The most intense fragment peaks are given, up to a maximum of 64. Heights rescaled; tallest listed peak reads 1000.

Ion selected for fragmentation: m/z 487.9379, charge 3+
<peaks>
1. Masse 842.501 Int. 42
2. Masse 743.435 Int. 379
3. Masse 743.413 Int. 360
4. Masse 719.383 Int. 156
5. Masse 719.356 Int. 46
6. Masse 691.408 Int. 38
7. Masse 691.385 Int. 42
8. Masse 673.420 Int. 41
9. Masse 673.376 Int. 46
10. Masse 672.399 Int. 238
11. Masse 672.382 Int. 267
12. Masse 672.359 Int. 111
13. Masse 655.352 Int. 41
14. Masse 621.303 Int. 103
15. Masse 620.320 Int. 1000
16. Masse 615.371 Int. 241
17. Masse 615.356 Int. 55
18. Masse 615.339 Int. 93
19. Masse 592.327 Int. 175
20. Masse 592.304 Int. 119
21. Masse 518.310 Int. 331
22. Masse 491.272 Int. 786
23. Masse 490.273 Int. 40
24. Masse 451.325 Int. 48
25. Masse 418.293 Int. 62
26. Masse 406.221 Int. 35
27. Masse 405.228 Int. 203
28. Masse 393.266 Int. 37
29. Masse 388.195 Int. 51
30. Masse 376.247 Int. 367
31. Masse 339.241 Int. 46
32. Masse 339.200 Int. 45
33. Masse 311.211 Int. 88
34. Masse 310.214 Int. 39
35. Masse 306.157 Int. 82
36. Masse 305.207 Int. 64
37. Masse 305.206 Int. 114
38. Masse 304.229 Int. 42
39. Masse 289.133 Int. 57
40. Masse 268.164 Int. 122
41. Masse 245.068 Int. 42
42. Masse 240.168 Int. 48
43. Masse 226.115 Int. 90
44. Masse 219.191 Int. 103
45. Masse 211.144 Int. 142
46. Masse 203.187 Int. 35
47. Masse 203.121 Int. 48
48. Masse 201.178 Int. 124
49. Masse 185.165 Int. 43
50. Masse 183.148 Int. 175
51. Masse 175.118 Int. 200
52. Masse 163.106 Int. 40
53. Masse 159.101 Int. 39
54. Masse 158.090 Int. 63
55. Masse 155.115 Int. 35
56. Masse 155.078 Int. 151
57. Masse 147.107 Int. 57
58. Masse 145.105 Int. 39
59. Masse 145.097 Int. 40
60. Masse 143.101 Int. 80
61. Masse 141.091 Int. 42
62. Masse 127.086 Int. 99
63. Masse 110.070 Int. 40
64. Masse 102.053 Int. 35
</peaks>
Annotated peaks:
m/z 175.118: y1
m/z 306.157: y2
m/z 405.228: y3
m/z 203.121: y3^2
m/z 518.310: y4
m/z 615.371: y5
m/z 672.382: y6
m/z 743.413: y7
m/z 842.501: y8
m/z 376.247: b1
m/z 491.272: b2
m/z 620.320: b3
m/z 719.383: b4
m/z 158.090: y1-NH3
m/z 289.133: y2-NH3
m/z 388.195: y3-NH3
m/z 655.352: y6-NH3
m/z 592.327: a3
m/z 691.385: a4
m/z 183.148: PL-CO internal
m/z 211.144: PL internal
m/z 226.115: AGP internal
m/z 268.164: GPL internal
m/z 310.214: PLV internal
m/z 339.200: AGPL internal
Proposed peptide: [iTRAQ8plex]-ADEVAGPLVMR
ID confidence: high, 99%
Chemical formula: C56[13C]7H108N17[15N]O19S | Calculated monoisotopic mass: 1460.7964 Da | Precursor error: -3.1 ppm | Intensity explained: 64% | Bond coverage: 10 of 10 | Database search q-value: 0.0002

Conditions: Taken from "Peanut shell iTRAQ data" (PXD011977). The sample was obtained from Arachis hypogaea. Sample conditions: run type: fraction series; material: shell; extract: high-pH reversed-phase peptide fraction; itraq channels: mixed treatment conditions. The digest was prepared with trypsin. Instrument | TripleTOF 5600.